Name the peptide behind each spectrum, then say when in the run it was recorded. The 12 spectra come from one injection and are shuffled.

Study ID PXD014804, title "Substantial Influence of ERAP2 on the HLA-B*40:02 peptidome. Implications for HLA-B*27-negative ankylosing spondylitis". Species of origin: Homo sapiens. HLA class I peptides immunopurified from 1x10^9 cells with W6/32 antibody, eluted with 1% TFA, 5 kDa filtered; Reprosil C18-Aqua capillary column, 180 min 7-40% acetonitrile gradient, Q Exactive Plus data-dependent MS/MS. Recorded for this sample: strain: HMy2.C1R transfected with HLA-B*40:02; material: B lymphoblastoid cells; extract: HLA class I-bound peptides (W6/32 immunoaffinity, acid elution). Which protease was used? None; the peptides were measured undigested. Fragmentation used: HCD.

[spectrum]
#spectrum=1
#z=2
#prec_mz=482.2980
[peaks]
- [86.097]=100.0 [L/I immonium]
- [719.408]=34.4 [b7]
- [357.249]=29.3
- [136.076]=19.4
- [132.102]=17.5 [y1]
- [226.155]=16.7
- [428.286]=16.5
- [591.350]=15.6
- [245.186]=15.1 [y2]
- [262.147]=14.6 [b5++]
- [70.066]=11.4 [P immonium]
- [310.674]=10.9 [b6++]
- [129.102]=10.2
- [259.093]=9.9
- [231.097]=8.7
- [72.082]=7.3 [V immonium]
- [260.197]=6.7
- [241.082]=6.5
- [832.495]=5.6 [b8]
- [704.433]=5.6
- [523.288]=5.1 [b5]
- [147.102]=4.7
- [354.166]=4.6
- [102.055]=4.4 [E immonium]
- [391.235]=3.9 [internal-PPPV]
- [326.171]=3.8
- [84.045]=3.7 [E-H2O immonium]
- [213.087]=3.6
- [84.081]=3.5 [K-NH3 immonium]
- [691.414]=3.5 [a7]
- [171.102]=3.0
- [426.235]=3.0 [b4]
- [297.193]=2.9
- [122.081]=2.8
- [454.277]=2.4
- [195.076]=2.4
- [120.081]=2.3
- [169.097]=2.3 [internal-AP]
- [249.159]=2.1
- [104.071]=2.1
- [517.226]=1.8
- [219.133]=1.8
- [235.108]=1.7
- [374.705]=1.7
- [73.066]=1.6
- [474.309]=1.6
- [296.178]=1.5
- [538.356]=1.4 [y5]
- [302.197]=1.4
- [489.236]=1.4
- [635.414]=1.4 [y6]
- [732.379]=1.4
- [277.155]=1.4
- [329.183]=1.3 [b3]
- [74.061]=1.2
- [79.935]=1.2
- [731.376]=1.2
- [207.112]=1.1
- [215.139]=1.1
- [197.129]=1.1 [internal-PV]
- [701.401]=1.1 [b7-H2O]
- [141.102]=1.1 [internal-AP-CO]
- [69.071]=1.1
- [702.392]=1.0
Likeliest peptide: KEAPPPVLL 0.99
Retention time: 62.8 min

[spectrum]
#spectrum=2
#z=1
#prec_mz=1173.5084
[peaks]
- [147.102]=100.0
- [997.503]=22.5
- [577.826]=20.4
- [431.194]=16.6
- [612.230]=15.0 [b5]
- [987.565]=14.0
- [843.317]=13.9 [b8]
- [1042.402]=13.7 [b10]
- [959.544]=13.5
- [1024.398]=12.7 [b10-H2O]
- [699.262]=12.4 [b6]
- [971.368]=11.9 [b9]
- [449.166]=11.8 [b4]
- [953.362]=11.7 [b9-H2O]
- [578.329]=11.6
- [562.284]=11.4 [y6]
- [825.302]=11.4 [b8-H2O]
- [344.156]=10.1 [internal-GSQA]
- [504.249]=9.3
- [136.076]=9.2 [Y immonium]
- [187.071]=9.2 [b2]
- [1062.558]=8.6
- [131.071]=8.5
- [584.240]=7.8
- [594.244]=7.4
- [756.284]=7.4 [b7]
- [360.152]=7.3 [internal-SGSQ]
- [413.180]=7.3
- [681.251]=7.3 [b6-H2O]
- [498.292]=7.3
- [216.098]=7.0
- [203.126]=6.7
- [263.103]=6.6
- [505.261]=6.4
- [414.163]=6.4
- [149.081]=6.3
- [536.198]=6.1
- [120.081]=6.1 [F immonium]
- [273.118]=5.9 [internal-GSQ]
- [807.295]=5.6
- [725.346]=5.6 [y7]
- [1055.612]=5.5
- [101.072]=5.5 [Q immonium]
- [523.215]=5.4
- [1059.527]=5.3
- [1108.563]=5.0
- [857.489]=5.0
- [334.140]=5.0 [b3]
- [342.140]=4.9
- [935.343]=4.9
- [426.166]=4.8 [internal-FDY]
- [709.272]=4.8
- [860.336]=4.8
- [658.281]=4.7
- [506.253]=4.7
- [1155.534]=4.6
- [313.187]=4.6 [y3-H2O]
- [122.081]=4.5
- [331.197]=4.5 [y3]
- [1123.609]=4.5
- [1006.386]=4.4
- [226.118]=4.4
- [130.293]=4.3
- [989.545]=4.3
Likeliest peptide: GEFDYSGSQAI 0.99
Retention time: 68.2 min

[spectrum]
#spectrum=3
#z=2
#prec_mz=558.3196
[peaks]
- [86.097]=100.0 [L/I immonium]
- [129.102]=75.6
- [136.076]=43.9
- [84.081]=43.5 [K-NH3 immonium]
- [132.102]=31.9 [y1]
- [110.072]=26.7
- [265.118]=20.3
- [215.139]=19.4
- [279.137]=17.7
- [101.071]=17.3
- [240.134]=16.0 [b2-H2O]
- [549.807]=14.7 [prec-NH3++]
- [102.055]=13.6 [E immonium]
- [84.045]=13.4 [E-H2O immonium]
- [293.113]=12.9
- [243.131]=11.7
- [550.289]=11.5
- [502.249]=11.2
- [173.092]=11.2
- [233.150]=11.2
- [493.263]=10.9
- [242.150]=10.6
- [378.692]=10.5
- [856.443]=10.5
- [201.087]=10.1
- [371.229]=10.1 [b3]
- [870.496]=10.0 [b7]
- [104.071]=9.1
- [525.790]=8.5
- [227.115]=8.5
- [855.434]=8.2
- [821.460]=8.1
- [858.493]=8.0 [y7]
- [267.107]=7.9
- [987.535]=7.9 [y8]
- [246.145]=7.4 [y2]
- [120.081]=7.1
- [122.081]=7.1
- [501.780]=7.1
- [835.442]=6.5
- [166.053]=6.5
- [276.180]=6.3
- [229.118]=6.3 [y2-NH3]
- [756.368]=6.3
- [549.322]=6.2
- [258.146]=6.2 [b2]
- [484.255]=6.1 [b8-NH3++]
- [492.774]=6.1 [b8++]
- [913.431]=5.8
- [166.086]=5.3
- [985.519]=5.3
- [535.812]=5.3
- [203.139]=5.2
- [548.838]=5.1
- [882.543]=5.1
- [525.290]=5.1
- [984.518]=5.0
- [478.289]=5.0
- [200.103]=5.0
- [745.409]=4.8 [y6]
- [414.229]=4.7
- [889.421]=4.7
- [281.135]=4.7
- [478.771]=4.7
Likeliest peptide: KEIKELENL 0.95
Retention time: 51.4 min

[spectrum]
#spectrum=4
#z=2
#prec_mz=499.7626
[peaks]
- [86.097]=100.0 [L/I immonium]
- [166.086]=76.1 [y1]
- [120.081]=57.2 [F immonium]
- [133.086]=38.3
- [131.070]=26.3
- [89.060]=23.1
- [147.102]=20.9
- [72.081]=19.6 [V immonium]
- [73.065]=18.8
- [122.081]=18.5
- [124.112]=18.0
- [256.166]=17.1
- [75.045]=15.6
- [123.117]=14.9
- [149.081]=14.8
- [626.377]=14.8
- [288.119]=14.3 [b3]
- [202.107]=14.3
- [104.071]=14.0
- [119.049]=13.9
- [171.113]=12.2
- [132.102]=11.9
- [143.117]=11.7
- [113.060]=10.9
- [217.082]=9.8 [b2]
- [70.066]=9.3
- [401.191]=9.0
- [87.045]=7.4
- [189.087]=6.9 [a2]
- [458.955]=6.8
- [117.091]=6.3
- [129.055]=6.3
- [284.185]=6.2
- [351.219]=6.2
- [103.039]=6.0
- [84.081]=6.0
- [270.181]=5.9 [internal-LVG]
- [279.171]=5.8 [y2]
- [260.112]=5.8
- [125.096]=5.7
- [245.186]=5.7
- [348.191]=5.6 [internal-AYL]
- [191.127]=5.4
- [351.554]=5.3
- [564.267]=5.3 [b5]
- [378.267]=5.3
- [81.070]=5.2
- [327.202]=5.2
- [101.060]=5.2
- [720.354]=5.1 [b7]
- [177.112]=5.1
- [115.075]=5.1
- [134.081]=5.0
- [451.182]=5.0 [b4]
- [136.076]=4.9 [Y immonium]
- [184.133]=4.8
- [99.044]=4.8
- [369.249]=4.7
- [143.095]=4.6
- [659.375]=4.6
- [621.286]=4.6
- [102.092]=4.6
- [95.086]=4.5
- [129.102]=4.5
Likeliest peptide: SEAYLVGLF 0.99
Retention time: 107.3 min

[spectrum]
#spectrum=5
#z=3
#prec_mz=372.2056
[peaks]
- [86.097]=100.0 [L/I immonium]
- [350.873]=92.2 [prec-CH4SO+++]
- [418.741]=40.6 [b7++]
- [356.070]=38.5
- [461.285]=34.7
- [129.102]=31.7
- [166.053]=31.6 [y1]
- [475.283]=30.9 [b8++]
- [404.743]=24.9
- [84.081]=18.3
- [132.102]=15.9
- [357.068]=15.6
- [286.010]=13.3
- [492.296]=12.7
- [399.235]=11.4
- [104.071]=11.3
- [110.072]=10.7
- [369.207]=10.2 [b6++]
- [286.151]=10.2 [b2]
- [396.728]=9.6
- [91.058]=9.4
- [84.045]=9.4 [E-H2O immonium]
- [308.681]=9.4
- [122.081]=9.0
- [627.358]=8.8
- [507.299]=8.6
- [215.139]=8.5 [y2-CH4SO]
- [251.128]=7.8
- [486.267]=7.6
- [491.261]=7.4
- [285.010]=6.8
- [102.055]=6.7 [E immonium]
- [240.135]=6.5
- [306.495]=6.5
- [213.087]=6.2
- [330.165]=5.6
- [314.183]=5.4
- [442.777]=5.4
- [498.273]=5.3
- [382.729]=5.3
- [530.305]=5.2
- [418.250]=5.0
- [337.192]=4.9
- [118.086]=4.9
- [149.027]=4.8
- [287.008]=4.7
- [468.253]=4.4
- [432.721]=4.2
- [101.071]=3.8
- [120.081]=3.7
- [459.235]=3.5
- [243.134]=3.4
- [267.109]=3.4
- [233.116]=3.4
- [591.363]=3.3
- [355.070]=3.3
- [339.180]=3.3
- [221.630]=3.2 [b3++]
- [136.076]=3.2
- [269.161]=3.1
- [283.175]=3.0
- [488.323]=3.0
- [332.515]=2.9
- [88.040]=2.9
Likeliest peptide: RERPPTVIM[Oxidation] 0.98
Retention time: 32.5 min

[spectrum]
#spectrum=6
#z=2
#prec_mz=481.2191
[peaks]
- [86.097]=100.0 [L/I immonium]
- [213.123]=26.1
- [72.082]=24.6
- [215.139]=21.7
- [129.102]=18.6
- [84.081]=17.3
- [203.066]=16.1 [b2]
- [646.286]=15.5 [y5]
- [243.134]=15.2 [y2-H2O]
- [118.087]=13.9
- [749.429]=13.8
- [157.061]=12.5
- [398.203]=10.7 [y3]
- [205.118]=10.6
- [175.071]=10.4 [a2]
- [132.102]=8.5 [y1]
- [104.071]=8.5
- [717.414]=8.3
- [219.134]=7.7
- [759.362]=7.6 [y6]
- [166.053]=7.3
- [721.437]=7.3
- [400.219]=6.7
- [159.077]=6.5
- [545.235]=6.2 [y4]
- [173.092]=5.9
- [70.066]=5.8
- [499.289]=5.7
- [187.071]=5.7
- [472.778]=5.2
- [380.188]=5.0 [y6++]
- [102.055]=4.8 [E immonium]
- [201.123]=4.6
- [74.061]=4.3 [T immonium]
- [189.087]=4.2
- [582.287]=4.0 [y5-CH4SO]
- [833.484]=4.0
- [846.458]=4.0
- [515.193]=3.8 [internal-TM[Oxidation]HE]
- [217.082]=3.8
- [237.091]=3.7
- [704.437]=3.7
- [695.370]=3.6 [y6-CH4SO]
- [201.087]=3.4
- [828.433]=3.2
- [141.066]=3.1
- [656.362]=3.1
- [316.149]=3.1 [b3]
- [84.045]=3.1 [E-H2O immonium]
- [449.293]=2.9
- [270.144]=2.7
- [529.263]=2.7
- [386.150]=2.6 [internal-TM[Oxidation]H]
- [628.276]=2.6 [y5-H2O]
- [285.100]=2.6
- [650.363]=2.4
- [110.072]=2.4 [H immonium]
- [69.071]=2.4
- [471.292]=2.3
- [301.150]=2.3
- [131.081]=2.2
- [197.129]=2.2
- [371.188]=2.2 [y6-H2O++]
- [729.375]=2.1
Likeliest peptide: SDLTM[Oxidation]HEL 0.99
Retention time: 43.8 min

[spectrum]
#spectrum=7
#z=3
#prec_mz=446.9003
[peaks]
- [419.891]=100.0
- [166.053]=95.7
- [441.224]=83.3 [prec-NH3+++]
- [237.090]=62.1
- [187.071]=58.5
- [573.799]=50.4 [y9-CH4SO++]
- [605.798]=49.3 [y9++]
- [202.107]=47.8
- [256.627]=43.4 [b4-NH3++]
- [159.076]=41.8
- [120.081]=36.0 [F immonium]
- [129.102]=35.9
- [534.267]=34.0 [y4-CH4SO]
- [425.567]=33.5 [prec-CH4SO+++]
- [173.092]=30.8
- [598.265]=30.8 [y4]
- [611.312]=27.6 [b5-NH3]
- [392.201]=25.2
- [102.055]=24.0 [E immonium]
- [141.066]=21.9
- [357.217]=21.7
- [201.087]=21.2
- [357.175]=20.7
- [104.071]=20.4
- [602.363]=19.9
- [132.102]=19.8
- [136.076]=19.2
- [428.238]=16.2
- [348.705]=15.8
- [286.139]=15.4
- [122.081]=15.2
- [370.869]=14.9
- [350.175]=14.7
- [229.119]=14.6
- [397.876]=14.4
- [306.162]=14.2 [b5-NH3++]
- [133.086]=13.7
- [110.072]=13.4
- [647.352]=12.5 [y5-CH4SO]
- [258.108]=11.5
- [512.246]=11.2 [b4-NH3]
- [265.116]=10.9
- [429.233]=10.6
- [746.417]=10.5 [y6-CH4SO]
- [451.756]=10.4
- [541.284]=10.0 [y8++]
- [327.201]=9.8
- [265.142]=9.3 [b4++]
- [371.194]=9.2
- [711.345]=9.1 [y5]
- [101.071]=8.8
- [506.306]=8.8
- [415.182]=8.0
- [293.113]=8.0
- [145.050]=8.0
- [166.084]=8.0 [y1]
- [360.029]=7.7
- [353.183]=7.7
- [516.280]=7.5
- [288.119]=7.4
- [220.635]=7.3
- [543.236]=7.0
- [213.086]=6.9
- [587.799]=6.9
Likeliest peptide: KERDVIM[Oxidation]REF 0.99
Retention time: 40.5 min

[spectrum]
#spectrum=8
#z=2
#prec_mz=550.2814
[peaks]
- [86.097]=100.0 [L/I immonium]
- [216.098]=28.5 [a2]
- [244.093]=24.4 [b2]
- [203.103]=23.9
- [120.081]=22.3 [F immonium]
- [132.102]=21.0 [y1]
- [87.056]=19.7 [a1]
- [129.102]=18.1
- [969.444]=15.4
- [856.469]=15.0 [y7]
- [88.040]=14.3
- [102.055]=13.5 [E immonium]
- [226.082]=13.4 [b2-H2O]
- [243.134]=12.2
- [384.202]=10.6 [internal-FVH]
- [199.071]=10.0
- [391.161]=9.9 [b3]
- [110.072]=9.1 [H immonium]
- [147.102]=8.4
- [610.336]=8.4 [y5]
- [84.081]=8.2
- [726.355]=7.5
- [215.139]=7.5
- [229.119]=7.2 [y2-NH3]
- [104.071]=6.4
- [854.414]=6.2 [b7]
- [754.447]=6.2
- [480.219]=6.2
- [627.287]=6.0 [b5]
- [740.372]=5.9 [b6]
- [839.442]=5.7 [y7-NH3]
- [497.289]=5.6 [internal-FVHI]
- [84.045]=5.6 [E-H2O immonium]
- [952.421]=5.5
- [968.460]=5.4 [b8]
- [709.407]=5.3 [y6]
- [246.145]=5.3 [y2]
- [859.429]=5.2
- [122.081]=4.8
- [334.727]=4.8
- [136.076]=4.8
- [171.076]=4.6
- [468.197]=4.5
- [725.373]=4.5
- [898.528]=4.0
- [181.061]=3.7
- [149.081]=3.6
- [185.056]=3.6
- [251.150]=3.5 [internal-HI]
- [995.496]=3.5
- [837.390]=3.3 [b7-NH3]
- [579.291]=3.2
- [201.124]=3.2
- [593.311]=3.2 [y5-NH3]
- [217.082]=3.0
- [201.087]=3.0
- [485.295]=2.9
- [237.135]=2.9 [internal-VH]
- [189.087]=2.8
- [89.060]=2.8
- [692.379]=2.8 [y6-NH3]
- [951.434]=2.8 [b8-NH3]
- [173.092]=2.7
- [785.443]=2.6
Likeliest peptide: NEFVHINNL 0.99
Retention time: 70.3 min

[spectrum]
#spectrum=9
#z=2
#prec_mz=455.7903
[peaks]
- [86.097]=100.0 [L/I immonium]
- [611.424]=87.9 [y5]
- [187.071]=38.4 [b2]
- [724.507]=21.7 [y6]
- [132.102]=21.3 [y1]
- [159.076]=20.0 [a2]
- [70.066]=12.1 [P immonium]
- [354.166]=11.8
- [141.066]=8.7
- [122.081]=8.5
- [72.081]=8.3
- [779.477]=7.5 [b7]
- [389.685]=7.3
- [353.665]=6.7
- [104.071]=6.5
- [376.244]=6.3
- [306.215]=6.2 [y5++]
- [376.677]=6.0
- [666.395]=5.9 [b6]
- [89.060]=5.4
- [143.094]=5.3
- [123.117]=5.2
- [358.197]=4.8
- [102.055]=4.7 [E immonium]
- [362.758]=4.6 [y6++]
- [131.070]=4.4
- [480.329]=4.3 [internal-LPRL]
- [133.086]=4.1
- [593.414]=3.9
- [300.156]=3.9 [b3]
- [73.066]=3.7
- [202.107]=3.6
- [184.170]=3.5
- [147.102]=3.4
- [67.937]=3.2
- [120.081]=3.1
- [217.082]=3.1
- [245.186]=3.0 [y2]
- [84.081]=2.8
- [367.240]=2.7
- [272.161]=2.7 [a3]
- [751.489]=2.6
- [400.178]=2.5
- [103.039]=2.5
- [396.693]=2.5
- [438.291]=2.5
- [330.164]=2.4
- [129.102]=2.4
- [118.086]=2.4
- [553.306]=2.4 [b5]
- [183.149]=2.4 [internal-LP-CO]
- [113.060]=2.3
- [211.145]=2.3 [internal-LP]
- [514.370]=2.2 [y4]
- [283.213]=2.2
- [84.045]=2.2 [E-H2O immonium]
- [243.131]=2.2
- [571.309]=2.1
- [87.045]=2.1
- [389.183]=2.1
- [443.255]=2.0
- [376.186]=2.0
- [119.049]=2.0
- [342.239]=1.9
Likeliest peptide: GELPRLLL 0.99
Retention time: 87.9 min

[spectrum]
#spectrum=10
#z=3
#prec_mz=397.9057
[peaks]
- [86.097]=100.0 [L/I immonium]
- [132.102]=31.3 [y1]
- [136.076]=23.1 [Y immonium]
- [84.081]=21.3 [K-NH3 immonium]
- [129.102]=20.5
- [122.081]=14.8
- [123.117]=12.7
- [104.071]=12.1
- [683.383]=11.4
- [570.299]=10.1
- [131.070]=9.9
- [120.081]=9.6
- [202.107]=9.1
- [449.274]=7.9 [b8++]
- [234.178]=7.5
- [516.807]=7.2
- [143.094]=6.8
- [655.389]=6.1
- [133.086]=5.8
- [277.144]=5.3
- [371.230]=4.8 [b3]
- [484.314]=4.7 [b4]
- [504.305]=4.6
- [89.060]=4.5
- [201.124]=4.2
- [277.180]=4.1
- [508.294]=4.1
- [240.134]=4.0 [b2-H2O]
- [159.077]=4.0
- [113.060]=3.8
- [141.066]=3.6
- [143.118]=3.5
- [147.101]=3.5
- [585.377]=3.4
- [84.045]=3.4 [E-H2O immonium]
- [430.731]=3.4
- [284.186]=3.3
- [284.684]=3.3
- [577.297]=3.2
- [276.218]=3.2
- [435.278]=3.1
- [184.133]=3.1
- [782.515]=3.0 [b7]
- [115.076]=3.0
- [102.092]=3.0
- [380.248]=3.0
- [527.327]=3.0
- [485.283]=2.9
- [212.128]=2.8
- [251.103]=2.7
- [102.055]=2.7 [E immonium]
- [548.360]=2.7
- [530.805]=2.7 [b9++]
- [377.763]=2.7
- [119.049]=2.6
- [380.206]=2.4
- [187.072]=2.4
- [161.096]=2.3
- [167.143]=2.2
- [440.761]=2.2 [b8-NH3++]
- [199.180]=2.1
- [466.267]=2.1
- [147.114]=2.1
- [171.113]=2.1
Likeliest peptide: KEILKGLDYL 0.99
Retention time: 73.8 min

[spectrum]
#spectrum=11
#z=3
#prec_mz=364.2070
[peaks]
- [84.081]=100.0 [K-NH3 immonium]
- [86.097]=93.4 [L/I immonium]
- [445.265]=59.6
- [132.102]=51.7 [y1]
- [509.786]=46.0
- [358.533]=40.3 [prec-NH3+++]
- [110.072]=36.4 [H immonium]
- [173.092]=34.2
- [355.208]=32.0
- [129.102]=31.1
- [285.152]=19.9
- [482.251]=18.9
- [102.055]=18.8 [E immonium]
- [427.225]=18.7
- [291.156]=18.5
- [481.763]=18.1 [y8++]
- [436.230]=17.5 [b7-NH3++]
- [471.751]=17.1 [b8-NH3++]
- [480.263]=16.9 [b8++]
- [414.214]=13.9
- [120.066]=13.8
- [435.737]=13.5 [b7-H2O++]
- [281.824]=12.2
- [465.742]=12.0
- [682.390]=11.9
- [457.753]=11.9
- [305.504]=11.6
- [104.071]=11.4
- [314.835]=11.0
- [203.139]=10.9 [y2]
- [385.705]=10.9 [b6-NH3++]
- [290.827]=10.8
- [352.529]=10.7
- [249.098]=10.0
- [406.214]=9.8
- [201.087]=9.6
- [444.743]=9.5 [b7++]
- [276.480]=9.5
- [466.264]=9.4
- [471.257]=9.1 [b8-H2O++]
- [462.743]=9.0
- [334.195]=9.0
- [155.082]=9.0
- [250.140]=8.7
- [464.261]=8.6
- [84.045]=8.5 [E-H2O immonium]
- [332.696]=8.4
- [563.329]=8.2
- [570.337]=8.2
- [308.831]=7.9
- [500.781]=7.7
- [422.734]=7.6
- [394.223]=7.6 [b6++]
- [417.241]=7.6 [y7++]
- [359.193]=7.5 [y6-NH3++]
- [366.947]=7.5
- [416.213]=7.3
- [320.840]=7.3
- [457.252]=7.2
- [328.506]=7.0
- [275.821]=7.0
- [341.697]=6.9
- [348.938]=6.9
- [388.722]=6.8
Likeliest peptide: KEVHRHTAL 0.90
Retention time: 10.4 min

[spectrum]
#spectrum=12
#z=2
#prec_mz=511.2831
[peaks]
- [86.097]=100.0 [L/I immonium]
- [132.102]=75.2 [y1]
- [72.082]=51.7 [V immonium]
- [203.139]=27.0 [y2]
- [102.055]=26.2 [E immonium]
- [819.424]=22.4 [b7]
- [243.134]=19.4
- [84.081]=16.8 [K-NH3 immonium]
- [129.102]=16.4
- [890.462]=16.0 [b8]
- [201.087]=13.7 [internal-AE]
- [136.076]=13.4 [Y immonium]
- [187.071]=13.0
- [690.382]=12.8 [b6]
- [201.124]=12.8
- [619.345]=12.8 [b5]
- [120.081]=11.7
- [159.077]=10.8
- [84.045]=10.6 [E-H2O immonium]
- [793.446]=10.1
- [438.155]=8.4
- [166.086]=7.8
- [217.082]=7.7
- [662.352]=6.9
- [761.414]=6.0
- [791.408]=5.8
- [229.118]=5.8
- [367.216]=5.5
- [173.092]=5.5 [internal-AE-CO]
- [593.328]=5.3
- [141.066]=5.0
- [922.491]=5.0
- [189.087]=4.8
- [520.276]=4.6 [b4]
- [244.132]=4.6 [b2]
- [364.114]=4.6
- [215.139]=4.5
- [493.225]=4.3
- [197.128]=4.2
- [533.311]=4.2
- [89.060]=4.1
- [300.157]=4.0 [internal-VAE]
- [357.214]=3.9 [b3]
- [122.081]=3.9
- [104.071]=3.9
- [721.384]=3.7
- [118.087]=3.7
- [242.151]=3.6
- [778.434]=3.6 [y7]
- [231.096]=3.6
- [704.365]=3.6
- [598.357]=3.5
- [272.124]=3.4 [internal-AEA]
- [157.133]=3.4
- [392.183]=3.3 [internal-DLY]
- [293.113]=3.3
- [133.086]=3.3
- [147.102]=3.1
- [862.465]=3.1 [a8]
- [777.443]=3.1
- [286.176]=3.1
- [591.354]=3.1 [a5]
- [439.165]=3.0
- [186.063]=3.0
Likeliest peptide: KDLYVAEAL 0.99
Further peaks fit a co-eluting peptide: VEKLGAYEL, charge 2, m/z 511.28; its peaks: 229.118: b2 | 598.357: b6 | 761.414: b7 | 793.446: y7 | 922.491: y8
Retention time: 66.3 min